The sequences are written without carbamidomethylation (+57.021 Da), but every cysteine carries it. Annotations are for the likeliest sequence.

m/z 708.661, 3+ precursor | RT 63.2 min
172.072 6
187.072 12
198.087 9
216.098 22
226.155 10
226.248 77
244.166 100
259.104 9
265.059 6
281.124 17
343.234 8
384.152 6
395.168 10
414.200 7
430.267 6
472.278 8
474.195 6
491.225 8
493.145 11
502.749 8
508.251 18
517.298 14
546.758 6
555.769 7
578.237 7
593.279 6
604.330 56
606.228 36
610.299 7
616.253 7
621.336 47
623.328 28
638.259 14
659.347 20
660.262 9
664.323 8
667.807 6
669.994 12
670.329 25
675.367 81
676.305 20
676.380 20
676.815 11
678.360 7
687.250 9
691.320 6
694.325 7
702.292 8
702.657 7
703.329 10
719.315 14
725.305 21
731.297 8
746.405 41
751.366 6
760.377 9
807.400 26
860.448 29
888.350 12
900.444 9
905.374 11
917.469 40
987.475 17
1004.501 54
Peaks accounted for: 244.166 y2; 343.234 y3; 430.267 y4; 517.298 y5; 604.330 y6; 675.367 y7; 746.405 y8; 860.448 y9; 917.469 y10; 1004.501 y11; 502.749 y11^2+; 610.299 y13^2+; 703.329 y15^2+; 265.059 b2; 493.145 b4; 606.228 b5; 719.315 b6; 905.374 b8; 226.155 y2-H2O; 900.444 y10-NH3; 987.475 y11-NH3; 694.325 y15-H2O^2+; 751.366 y16-NH3^2+; 281.124 b3-H3PO4; 395.168 b4-H3PO4; 508.251 b5-H3PO4; 621.336 b6-H3PO4; 702.292 b6-NH3; 678.360 b7-H3PO4; 807.400 b8-H3PO4; 888.350 b8-NH3; 578.237 a5; 691.320 a6; 702.657 precursor-H2O^3+; 172.072 internal GN; 187.072 internal GE; 198.087 internal SQ-H2O; 216.098 internal SQ; 259.104 internal SGN
Candidate: S(ph)PNNLLGESQSGNAASSSVPK (prob. 0.99)
Elemental formula: C83H139N26O37P | Theoretical neutral mass: 2122.9532 Da | Matched intensity: 69% | Precursor neutral mass: 2122.961 Da

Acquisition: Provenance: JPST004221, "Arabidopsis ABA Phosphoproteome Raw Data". Material from Arabidopsis thaliana was analysed. Recorded for this sample: strain: Col-0; genotype: wild type; material: root; treatment: abscisic acid (ABA); dose: 50 µM; time: 0 min; extract: phosphopeptide enrichment (HAMMOC). Peptides were produced with trypsin as the protease. Tandem mass spectra were obtained on Q Exactive by means of HCD fragmentation.